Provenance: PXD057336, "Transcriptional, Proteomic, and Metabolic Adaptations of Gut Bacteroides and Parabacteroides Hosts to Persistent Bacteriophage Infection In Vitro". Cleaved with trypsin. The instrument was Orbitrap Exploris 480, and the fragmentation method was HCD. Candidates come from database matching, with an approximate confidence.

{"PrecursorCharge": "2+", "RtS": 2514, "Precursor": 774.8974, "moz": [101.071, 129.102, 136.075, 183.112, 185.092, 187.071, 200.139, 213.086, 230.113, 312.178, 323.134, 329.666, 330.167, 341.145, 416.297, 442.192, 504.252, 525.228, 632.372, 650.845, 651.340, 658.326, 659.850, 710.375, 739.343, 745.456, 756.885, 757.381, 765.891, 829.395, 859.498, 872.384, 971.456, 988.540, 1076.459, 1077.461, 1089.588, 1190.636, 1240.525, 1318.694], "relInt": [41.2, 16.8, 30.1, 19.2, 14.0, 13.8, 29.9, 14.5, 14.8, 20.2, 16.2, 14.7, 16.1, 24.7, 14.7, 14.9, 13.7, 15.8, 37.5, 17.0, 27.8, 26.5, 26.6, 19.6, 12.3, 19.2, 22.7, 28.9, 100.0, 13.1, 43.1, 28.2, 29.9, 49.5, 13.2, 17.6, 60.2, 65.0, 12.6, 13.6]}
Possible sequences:
  ETQTTENLSELRK	secure, 99%
Modifications: none
Chemical formula: C63H109N19O26
Mass error: +0.7 ppm
Backbone bonds with an ion: 9 of 12
Precursor neutral mass: 1547.780 Da
Order taken from the database: S9-E10, L11-K13
Assignments:
101.071: Q immonium
129.102: y1-H2O+
213.086: b2-H2O+
230.113: internal TQ
330.167: internal LSE
341.145: b3-H2O+
416.297: y3+
442.192: b4-H2O+
632.372: y5+
650.845: y11-H2O++
651.340: y11-NH3++
659.850: y11++
710.375: y12++
745.456: y6+
765.891: precursor-H2O++
859.498: y7+
988.540: y8+
1089.588: y9+
1190.636: y10+
1318.694: y11+